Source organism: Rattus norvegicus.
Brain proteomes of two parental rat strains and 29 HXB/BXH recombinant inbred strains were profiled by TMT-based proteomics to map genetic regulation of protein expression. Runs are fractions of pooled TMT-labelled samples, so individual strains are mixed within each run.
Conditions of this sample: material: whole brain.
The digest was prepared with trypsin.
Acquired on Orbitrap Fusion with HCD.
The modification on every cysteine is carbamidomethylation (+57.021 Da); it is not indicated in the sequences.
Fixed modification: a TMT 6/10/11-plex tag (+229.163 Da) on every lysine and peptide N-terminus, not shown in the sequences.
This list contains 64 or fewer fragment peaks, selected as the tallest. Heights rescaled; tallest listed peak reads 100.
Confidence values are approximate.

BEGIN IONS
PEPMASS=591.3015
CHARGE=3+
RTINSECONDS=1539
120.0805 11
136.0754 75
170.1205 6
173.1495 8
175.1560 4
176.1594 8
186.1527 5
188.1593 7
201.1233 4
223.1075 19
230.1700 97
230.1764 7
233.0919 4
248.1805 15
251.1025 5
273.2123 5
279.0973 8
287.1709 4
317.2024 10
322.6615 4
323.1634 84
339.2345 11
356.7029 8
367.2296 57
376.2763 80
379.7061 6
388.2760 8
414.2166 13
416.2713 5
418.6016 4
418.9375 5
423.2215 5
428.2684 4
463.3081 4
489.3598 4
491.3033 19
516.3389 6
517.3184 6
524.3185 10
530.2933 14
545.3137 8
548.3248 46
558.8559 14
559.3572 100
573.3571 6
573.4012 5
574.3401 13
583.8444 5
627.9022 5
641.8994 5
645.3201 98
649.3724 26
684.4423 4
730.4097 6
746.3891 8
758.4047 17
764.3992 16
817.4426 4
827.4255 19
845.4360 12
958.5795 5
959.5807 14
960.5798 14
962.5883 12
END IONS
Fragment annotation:
* 376.2763 = y1
* 491.3033 = y2
* 548.3248 = y3
* 649.3724 = y4
* 764.3992 = y5
* 367.2296 = b1
* 530.2933 = b2
* 645.3201 = b3
* 323.1634 = b3^2+
* 758.4047 = b4
* 379.7061 = b4^2+
* 845.4360 = b5
* 423.2215 = b5^2+
* 746.3891 = y5-18
* 827.4255 = b5-18
* 414.2166 = b5-18^2+
* 339.2345 = a1
* 730.4097 = a4
* 817.4426 = a5
* 201.1233 = int. LS
* 223.1075 = int. SY-28
* 233.0919 = int. SY-18
* 251.1025 = int. SY
* 279.0973 = int. YD
* 136.0754 = immonium Y
* 230.1700 = cleaved tag
Rank 1: HYDLSYDTGDK
Certainty: high, 99%
Mods: only the fixed ones; Calculated monoisotopic mass: 1770.8830 Da; Mass error: -0.2 ppm; Intensity explained: 67%; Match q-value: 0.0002; Organism: Rattus norvegicus; Observed mass: 1770.883 Da